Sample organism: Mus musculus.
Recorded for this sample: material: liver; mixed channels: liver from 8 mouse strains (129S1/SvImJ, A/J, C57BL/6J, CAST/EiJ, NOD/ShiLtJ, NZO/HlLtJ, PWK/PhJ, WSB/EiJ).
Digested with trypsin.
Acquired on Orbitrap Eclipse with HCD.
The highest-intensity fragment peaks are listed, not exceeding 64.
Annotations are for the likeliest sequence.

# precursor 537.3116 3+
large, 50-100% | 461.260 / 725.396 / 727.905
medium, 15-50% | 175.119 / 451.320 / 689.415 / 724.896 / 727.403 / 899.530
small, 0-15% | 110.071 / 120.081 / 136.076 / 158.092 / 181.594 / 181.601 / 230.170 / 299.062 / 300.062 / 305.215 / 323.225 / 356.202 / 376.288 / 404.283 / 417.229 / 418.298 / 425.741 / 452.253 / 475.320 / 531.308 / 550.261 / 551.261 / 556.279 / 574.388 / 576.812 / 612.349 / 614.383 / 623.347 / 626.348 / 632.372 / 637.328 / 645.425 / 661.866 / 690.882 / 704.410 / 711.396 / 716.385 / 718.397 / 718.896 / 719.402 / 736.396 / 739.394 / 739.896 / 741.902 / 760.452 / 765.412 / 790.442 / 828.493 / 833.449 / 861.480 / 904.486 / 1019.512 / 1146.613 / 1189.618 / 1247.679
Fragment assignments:
y1 175.119
y6 632.372
y8 828.493
y9 899.530
b1 404.283
b2 475.320
b3 574.388
b4 711.396
y1-NH3 158.092
y10-NH3 1019.512
y12-NH3 1189.618
b6-H2O 861.480
a1 376.288
precursor-H2O^3+ 531.308
tag ion 305.215
Peptide matches:
1) (tmtpro)-VAVDAPVSSVALR plus a sodium ion in place of a proton (+21.982 Da), site not determined: 90%
Protein: Regucalcin (Rgn, Q64374)
Species: Mus musculus